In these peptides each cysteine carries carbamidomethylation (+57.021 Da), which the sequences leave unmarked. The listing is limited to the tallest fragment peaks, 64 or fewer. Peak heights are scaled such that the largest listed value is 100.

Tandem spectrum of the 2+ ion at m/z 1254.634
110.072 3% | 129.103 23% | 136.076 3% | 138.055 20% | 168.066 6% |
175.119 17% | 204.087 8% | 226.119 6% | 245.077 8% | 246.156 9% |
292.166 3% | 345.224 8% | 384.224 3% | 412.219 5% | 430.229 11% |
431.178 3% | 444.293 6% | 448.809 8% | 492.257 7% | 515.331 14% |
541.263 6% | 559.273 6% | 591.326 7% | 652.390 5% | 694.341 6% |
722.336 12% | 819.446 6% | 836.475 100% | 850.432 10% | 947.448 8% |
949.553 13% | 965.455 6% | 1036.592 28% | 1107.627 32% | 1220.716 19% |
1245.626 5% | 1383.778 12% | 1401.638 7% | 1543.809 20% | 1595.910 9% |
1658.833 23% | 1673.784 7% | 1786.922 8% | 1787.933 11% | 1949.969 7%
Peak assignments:
m/z 175.119: y1
m/z 246.156: y2
m/z 345.224: y3
m/z 444.293: y4
m/z 515.331: y5
m/z 652.390: y6
m/z 836.475: y8
m/z 949.553: y9
m/z 1036.592: y10
m/z 1107.627: y11
m/z 1220.716: y12
m/z 1383.778: y13
m/z 1543.809: y14
m/z 1658.833: y15
m/z 1786.922: y16
m/z 430.229: b4
m/z 559.273: b5
m/z 722.336: b6
m/z 850.432: b7
m/z 965.455: b8
m/z 1401.638: b11
m/z 819.446: y8-17
m/z 412.219: b4-18
m/z 541.263: b5-18
m/z 947.448: b8-18
m/z 694.341: a6
m/z 1245.626: parent-18^2+
m/z 245.077: internal DE
m/z 292.166: internal YK
m/z 431.178: internal SVDE
m/z 492.257: internal PSHAV
m/z 591.326: internal PSHAVV
m/z 110.072: imm(H)
m/z 136.076: imm(Y)
m/z 1787.933: y16 M+1
Likeliest peptide: KSVDEYKDCYLASIPSHAVVAR (confidence 99%)
Mods: only the fixed ones | Calculated mass: 2507.2479 Da | Share of listed intensity explained: 82% | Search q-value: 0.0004 | Residues whose order the peaks leave open: K1-D4, P15-S16

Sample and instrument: The sample was taken from Equus caballus. The sample: material: synovial fluid; extract: native (no depletion). Protein digestion was performed with trypsin. The mass spectrometer was Q Exactive.